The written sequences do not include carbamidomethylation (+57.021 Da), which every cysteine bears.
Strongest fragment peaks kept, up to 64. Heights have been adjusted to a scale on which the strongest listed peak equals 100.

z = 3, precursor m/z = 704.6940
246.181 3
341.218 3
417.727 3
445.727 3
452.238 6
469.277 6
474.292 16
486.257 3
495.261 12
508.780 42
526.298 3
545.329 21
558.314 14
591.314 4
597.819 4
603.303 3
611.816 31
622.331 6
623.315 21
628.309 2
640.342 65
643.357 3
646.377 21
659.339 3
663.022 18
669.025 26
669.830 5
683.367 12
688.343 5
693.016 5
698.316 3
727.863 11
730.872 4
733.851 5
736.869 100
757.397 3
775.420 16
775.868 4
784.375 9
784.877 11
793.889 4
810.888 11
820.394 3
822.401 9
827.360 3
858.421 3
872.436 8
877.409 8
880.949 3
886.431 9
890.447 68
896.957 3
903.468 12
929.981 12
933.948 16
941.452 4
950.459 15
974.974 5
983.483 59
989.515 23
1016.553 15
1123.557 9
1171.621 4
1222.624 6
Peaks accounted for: y2 +VK at 246.181; y4 +DL at 474.292; y5 +A at 545.329; y6 +T at 646.377; y7 +E at 775.420; y8 +D at 890.447; y8^2 at 445.727; y9 +V at 989.515; y9^2 at 495.261; y12^2 +P(+15.99)CI at 688.343; y13^2 +P at 736.869; y14^2 +N at 793.889; y15^2 +G at 822.401; y17^2 +GA at 886.431; y19^2 +GA at 950.459; b4 at 341.218; b6 +GA at 469.277; b7 +G at 526.298; b8 +N at 640.342; b12 at 1123.557; b13 +V at 1222.624; y8-18 at 872.436; y9-18^2 at 486.257; y13-18^2 at 727.863; y19-18^2 at 941.452; b8-18 at 622.331; b8-17 at 623.315; internal PP(+15.99)CIVD at 698.316
Top hit: VIGAGAGNPP(+15.99)CIVDETADLVK - 0.65
Precursor neutral mass: 2111.060 Da

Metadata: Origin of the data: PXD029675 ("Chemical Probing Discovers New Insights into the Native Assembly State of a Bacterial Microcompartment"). Sample source (organism): Salmonella enterica subsp. enterica serovar Typhimurium str. LT2. Recorded for this sample: strain: LT2; treatment: DSSO cross-linker. Protease used: trypsin. Instrument used: Orbitrap Fusion Lumos. Fragmentation used: CID.